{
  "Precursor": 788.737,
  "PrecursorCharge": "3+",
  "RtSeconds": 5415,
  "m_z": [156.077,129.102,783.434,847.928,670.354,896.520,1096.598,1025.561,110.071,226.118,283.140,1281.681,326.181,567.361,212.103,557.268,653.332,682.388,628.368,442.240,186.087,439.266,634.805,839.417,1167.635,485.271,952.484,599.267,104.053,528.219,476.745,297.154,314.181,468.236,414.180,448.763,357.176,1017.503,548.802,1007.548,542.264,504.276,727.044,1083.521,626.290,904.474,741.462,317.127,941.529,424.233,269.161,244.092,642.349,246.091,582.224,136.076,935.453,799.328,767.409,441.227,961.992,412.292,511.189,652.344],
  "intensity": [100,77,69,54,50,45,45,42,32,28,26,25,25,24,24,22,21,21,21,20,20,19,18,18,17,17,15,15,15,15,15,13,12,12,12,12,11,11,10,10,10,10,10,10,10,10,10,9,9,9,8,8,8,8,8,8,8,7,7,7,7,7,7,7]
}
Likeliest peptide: ANKQDLPNAMNAAEITDKLGLH
Reliability: high, 99%
Calculated monoisotopic mass: 2363.1903 Da; Explained intensity: 83%; Cleavages seen: 20 of 21; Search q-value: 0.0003; Residues whose order the peaks leave open: A1-N2
Ions assigned:
156.077: y1
783.434: y7
847.928: y16^2
670.354: b6
896.520: y8
1096.598: y10
1025.561: y9
110.071: Imm-H
283.140: int. PNA
1281.681: y12
326.181: y3
567.361: y5
212.103: int. PN
557.268: b5
682.388: y6
442.240: b4
186.087: b2
439.266: y4
634.805: b12^2
839.417: y16-17^2
1167.635: y11
485.271: int. KQDL
952.484: b9
104.053: Imm-M
528.219: int. PNAMN
476.745: b9^2
297.154: b3-17
314.181: b3
468.236: b9-17^2
414.180: int. PNAM
448.763: y8^2
357.176: int. QDL
1017.503: y19-17^2
548.802: y10^2
1007.548: y9-18
542.264: b10^2
504.276: y9-18^2
727.044: y20^3
1083.521: b10
626.290: b12-17^2
904.474: y17^2
317.127: int. NAM
424.233: b4-18
269.161: y2
244.092: int. QD
246.091: int. MN
935.453: b9-17
767.409: b7
441.227: b8^2
961.992: y18^2
412.292: int. KLGL
652.344: b6-18

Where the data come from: Organism: Homo sapiens. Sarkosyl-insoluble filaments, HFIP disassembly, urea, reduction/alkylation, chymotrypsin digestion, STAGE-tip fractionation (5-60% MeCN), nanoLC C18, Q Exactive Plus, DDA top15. Conditions of this sample: material: prefrontal cortex, sarkosyl-insoluble filament extract; clinical group: FTLD-TDP type C; extract: sarkosyl-insoluble, chymotrypsin digest; fraction: 1. Peptides were generated by digestion with chymotrypsin. Recorded with HCD fragmentation (instrument: Q Exactive Plus).